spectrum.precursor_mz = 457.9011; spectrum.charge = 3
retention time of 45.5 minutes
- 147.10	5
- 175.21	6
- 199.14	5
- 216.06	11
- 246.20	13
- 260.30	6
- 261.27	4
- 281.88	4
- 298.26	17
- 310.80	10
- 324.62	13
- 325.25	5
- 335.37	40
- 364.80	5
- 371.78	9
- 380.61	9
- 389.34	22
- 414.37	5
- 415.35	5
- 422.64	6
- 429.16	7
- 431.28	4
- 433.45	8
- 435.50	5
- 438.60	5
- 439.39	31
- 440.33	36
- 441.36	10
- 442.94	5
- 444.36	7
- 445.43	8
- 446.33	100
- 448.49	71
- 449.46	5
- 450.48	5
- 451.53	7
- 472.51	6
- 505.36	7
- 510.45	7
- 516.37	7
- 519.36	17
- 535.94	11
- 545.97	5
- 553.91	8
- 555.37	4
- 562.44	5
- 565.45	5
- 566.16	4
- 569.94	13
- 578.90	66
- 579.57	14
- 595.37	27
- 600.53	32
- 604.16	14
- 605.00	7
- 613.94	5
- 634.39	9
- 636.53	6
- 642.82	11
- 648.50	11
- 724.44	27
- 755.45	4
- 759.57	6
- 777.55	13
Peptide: SQRFEEFLSTK, 99%
Modified residues: none; Molecular formula: C61H94N16O20; Theoretical neutral mass: 1370.6830 Da; Precursor mass error: -1.1 ppm; Share of listed intensity explained: 43%; Cleavages seen: 7 of 10; Order not fixed by the main ion series: R3-E5, S9-T10
Identified fragments: y_1 147.10, b_2 216.06, y_5++ 298.26, b_5++ 324.62, y_3 335.37, b_6++ 389.34, y_4 448.49, y_4 isotope 449.46, b_4 or b_8++ 519.36, b_9-H2O++ 553.91, y_9-H2O++ 569.94, y_9++ 578.90, y_5 595.37, y_10++ 642.82, b_5 648.50, y_6 724.44, b_6 777.55

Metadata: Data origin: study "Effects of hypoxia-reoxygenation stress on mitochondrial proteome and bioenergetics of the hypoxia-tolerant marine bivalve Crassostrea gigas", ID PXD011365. organism=Magallana gigas. Sample details: material: gill mitochondria. Proteolysis was carried out with trypsin. MS2 fragmentation method: CID. MS2 resolution: low (0.5 m/z tolerance).